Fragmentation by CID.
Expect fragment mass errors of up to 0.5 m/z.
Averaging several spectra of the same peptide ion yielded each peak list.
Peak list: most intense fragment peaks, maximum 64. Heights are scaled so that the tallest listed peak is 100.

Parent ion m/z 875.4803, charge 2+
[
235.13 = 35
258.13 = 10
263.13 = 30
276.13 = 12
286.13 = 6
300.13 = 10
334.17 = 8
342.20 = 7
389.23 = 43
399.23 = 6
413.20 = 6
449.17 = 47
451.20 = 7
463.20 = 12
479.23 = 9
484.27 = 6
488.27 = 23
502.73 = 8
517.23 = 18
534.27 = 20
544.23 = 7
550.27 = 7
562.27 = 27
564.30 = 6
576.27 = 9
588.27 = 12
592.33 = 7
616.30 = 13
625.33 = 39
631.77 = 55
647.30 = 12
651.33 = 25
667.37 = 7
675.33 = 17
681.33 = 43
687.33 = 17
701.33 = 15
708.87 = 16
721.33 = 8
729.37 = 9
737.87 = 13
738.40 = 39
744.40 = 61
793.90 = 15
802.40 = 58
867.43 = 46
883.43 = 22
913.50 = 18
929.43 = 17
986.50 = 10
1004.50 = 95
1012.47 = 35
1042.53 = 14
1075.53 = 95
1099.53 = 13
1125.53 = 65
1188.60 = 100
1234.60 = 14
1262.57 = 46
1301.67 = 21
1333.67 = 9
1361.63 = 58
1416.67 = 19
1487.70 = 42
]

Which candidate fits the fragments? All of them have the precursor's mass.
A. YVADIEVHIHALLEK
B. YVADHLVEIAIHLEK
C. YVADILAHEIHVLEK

C, peptide YVADILAHEIHVLEK.

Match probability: 99%
Fragment ions: y_2 = 276.13; y_3 = 389.23; y_4 = 488.27; y_5 = 625.33; y_6 = 738.40; y_7 = 867.43; y_8 = 1004.50; y_8++ = 502.73; y_9 = 1075.53; y_10 = 1188.60; y_11 = 1301.67; y_11++ = 651.33; y_12 = 1416.67; y_12++ = 708.87; y_13 = 1487.70; y_13++ = 744.40; y_14++ = 793.90; b_2 = 263.13; b_3 = 334.17; b_4 = 449.17; b_5 = 562.27; b_6 = 675.33; b_8 = 883.43; b_9 = 1012.47; b_10 = 1125.53; b_11 = 1262.57; b_11++ = 631.77; b_12 = 1361.63; b_12++ = 681.33; b_13++ = 737.87; b_14++ = 802.40; y_2-H2O = 258.13; y_6-NH3 = 721.33; y_8-H2O = 986.50; b_5-H2O = 544.23; a_2 = 235.13; a_5 = 534.27; a_6 = 647.30; a_11 = 1234.60; a_12 = 1333.67